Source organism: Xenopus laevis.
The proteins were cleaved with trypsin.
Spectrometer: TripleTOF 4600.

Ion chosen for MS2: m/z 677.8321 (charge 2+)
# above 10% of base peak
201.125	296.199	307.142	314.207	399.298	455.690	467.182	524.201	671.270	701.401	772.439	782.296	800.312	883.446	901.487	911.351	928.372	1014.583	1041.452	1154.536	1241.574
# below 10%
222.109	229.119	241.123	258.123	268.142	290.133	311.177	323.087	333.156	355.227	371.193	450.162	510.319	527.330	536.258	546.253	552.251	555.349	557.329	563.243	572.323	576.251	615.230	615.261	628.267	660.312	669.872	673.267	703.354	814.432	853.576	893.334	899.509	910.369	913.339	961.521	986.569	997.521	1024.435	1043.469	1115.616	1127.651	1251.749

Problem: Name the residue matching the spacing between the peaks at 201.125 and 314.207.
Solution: The observed gap, 113.082, agrees with the residue mass of leucine or isoleucine (L/I), 113.084.

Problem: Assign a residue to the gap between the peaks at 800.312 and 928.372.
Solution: Peak-to-peak difference 128.060; matches glutamine (Q), residue mass 128.059.

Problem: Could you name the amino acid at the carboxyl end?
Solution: K (lysine).

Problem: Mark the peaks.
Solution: 307.14 y2, 467.18 y3, 524.20 y4, 671.27 y5, 800.31 y6, 928.37 y7, 1041.45 y8, 1154.54 y9, 1241.57 y10, 201.13 b2, 314.21 b3, 555.35 b5, 782.30 y6-H2O, 910.37 y7-H2O, 911.35 y7-NH3, 455.69 y7-H2O++, 1024.44 y8-NH3, 296.20 b3-H2O, 814.43 b7-NH3, 371.19 int. IQE

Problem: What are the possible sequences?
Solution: {"LSLIQEFGC(+57.02)C(+57.02)K": 0.99}

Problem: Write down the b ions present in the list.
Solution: b2, b3 and b5.